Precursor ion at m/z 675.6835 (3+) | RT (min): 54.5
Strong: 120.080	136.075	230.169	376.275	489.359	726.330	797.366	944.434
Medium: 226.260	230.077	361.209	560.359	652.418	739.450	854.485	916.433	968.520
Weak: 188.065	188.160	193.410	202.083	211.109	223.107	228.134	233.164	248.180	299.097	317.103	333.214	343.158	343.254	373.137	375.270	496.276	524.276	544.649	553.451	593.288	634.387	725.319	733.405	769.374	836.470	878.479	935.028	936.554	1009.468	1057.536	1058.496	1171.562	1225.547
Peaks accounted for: imm(F) at 120.080; imm(Y) at 136.075; int(ND-28) at 202.083; int(LN) at 228.134; int(ND) at 230.077; cleaved tag at 230.169; a1 at 333.214; int(LND) at 343.158; b1 at 361.209; y1 at 376.275; y2 at 489.359; a2 at 496.276; b2 at 524.276; b3-18 at 593.288; y3 at 652.418; b4 at 726.330; y4 at 739.450; a5 at 769.374; b5 at 797.366; y5-18 at 836.470; y5 at 854.485; b6 at 944.434; y6 at 968.520; b8 at 1171.562
Likeliest peptide: [TMT6plex]-MYSDAFLNDSYLK[TMT6plex]
Confidence: 0.99
Modified residues: a TMT 6/10/11-plex tag on the N-terminus and a TMT 6/10/11-plex tag on K13 | Theoretical neutral mass: 2024.0331 Da | Intensity explained: 81% | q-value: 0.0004 | Observed mass: 2024.029 Da

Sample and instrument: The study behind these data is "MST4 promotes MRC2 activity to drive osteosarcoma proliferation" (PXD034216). Source species: Homo sapiens. Conditions of this sample: strain: SaOS-2; material: osteosarcoma cells; tmt mix: MST4 overexpression and empty vector control, three replicates each. Proteins were digested with trypsin. Acquisition details: instrument Orbitrap Fusion, fragmentation HCD.